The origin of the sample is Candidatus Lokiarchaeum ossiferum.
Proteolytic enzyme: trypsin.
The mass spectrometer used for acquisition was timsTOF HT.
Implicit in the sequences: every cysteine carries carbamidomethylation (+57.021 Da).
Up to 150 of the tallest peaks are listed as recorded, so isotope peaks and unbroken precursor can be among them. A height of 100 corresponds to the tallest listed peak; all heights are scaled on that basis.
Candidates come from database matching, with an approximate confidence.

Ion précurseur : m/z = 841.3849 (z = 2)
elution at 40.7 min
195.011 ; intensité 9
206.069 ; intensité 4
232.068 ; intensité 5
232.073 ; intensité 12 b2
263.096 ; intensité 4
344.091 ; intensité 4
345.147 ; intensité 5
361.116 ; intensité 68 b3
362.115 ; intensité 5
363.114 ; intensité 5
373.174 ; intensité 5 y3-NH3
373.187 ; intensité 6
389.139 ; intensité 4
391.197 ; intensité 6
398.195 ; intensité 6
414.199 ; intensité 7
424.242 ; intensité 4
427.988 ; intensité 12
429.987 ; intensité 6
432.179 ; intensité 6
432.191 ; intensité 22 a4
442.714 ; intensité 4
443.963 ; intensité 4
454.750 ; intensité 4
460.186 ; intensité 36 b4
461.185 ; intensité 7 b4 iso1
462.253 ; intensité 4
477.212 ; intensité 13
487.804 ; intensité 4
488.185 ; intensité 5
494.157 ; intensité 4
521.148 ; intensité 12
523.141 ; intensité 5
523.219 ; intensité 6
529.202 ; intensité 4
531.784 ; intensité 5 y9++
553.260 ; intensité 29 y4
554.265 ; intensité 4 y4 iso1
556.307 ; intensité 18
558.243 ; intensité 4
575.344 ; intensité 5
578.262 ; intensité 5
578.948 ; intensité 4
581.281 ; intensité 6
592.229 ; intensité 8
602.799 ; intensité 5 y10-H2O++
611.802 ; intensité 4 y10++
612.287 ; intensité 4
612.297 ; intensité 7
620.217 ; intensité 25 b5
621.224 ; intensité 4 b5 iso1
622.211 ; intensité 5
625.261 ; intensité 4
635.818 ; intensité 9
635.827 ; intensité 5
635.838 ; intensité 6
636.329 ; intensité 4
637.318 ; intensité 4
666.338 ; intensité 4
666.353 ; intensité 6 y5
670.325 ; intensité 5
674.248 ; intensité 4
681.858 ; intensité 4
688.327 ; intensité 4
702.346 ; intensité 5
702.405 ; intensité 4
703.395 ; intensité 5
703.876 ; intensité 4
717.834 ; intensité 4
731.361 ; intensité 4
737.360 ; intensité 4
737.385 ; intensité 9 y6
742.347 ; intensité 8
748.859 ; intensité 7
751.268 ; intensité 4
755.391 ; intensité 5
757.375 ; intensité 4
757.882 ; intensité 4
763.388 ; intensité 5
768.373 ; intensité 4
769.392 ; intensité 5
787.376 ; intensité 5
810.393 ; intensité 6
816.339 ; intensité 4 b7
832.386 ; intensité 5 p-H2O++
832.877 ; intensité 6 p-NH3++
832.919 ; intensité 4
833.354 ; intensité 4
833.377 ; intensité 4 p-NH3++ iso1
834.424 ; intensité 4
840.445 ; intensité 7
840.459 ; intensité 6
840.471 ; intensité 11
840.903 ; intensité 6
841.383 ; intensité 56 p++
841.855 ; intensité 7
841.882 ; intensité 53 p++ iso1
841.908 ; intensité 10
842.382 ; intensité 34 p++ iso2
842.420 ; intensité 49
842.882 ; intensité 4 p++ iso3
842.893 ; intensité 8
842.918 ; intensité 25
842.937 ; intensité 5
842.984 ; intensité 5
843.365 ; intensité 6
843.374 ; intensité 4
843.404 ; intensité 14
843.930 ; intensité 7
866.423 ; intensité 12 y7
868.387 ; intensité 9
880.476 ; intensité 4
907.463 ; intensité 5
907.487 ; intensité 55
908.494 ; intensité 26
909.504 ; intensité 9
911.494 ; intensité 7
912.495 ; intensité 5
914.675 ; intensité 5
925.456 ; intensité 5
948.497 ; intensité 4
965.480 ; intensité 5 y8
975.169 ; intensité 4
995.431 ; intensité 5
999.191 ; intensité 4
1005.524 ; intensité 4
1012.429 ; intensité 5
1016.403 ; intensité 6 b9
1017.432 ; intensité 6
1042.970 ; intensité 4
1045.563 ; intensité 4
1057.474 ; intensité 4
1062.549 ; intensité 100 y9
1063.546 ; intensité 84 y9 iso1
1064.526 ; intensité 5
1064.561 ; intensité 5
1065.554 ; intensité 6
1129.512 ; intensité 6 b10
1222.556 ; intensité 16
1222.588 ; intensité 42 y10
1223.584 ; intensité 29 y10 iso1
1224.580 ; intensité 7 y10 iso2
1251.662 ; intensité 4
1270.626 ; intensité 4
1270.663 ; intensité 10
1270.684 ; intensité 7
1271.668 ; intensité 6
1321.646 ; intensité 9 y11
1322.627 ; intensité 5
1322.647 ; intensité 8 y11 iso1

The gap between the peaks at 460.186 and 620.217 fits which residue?
Measured gap 160.031 versus residue mass 160.031: a match to cysteine (C) with carbamidomethylation.

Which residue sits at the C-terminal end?
Lysine (K).

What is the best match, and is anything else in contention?
* CAEVCPVEAIYQDK: 99%

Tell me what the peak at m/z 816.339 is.
The peak at m/z 816.339 comes from b7, that is, the first 7 residues (CAEVCPV), charge 1+.